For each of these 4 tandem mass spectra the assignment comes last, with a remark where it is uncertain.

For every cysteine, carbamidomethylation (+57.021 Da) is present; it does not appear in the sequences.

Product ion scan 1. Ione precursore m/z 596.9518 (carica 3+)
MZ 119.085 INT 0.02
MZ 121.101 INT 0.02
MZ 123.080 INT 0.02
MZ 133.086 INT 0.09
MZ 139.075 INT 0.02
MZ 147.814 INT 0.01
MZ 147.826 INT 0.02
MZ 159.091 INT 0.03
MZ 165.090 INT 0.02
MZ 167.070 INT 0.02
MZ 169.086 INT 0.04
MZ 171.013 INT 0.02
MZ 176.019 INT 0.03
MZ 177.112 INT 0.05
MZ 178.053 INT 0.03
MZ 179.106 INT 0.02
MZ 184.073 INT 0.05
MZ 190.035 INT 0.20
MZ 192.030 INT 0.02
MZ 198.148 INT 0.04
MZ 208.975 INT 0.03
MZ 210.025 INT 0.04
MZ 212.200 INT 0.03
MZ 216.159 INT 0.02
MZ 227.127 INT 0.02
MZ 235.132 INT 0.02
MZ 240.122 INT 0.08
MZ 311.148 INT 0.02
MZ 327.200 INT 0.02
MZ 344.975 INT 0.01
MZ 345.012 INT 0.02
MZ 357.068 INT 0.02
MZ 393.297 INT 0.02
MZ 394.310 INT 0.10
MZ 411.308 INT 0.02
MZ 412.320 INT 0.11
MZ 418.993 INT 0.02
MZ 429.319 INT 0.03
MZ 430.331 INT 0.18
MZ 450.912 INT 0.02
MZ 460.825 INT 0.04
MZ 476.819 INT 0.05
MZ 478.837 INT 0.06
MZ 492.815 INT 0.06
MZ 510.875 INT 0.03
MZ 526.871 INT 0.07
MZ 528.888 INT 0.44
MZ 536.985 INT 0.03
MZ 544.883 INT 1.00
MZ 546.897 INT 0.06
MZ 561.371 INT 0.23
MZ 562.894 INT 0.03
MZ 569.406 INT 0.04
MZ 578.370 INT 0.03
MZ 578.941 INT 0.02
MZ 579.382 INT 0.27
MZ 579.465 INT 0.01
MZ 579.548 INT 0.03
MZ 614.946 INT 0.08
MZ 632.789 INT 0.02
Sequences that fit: no peptide assigned

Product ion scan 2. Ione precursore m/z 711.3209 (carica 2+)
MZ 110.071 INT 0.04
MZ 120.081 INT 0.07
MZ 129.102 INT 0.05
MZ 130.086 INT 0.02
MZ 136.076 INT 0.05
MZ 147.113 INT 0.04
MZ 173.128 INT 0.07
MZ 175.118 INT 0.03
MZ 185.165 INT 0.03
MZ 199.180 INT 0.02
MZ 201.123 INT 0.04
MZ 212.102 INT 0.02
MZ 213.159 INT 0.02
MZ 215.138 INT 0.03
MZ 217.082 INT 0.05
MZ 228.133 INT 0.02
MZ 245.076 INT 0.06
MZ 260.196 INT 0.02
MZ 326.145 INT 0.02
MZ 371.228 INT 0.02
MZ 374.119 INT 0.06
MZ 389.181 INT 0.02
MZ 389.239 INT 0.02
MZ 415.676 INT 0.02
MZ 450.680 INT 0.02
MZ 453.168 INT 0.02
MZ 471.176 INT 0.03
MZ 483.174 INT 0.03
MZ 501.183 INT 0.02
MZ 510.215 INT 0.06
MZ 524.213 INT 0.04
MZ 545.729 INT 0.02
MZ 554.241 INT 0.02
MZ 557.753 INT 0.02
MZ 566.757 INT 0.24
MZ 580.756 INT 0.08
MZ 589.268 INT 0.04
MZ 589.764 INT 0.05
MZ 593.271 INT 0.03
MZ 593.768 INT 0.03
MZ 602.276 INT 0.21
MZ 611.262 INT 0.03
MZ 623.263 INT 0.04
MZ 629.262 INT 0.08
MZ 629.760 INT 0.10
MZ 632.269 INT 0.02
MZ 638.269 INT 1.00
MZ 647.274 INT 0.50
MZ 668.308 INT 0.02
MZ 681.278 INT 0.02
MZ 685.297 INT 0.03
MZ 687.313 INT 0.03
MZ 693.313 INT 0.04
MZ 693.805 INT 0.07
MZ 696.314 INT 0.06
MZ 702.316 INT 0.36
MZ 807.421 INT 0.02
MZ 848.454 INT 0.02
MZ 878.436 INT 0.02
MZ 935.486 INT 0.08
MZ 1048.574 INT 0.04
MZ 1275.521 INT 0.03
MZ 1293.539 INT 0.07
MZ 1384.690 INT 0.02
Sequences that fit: no peptide assigned

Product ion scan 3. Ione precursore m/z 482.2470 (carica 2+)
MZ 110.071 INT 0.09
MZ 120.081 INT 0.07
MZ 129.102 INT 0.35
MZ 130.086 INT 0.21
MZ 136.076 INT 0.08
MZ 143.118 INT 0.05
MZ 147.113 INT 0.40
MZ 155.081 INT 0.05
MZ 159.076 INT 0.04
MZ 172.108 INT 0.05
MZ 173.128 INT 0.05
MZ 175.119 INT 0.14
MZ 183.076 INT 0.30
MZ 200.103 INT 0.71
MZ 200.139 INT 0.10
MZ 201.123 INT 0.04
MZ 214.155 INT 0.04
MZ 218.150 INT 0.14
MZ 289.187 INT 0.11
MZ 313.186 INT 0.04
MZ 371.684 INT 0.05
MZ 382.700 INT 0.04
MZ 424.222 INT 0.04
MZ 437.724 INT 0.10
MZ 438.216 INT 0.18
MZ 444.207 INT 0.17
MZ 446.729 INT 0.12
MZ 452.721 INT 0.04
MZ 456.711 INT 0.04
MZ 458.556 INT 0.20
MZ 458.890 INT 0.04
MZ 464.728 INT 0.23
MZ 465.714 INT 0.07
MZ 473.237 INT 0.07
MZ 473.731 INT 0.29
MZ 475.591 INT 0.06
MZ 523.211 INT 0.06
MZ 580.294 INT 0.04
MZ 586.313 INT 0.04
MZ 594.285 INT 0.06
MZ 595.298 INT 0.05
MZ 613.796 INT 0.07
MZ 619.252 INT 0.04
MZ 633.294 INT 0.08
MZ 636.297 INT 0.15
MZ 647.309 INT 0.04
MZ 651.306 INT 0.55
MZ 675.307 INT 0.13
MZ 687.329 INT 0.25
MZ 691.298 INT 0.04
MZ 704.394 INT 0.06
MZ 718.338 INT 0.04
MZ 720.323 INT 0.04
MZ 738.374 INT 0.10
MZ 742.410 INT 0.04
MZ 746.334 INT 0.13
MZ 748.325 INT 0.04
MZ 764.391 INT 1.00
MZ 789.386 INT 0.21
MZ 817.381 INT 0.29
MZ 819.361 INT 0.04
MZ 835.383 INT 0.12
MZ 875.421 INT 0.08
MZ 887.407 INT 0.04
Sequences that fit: unidentified

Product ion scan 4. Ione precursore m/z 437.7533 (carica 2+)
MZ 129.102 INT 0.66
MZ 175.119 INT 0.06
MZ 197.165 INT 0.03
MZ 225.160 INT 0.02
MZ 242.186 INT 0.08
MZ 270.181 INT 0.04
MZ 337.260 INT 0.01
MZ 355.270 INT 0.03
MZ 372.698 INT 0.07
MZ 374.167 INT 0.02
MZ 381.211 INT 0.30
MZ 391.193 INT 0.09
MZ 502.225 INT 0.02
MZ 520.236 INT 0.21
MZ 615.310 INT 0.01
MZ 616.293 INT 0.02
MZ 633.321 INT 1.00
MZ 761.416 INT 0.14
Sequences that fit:
  IKLESER (probable)
PTMs: none
Molecular formula: C37H67N11O13
Error: +0.1 ppm
Backbone bonds with an ion: 5 of 6
Assigned peaks: {"y1": 175.119, "b2-17": 225.160, "b2": 242.186, "b3-18": 337.260, "b3": 355.270, "y6-17^2+": 372.698, "y3-17": 374.167, "y6^2+": 381.211, "y3": 391.193, "y4-18": 502.225, "y4": 520.236, "y5-18": 615.310, "y5-17": 616.293, "y5": 633.321, "y6": 761.416}

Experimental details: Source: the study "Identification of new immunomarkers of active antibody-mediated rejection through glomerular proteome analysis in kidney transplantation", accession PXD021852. Source organism: Homo sapiens. Protease for the digest: trypsin. Mass spectrometer: Orbitrap Fusion Lumos.